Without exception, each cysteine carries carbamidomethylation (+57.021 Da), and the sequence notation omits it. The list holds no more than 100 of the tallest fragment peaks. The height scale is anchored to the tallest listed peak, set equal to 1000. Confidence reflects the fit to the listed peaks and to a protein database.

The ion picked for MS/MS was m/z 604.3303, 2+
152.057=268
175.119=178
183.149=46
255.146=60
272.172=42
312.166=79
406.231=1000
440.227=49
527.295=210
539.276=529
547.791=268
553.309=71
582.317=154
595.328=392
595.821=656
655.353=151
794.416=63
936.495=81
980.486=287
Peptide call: LPADRQPTGPR (prob. 99%)
Modifications: none | Formula: C51H86N18O16 | Theoretical neutral mass: 1206.6469 Da | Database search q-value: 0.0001 | From protein: Response regulator (SPO0931, Q5LUX1) | Observed mass: 1206.646 Da
Annotation: y1+ (175.12), a2+ (183.15), y2-NH3+ (255.15), y2+ (272.17), y3-NH3+ (312.17), y7++ (406.23), PADR internal (440.23), y5+ (527.30), y10-NH3++ (539.28), y10++ (547.79), b5+ (553.31), precursor-H2O++ (595.33), precursor-NH3++ (595.82), y6+ (655.35), b9+ (936.50), y9-NH3+ (980.49)

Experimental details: Organisms in this study: Alteromonas macleodii and Ruegeria pomeroyi DSS-3. Sample details: strain: DSS-3; material: cells; medium: acetate. Digested with trypsin. MS/MS acquired on Orbitrap Fusion.